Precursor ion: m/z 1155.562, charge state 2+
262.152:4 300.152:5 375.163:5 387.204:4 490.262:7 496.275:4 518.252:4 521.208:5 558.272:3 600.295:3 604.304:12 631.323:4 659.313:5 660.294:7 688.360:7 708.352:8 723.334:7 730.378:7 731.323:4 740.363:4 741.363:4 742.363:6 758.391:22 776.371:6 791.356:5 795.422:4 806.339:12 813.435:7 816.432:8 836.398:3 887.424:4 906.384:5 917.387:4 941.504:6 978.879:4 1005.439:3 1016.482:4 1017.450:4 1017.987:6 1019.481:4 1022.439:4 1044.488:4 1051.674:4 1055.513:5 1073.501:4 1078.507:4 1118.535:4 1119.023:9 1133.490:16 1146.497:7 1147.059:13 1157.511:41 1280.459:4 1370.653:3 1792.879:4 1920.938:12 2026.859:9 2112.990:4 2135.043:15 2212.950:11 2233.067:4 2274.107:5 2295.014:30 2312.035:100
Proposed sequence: VAEITGEIQQYQNQPYC[+57.0215]LR
Confidence in the match: 90%
Molecular formula: C100H156N28O33S | Calculated monoisotopic mass: 2309.1110 Da | Explained intensity: 10% | Backbone bonds with an ion: 6 of 18
Assignments: 708.35 is y5, 836.40 is y6, 1078.51 is y8, 300.15 is b3, 813.44 is b8, 941.50 is b9, 496.28 is b5-H2O, 795.42 is b8-H2O, 1147.06 is precursor-NH3^2+

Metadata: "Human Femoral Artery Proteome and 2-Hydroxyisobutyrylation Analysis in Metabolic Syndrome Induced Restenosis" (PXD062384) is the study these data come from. In terms of species, the sample is from Homo sapiens. Digestion protease: trypsin. The spectra were recorded on timsTOF Pro. Fragments with a clear isotope pattern were recalculated as singly charged ions.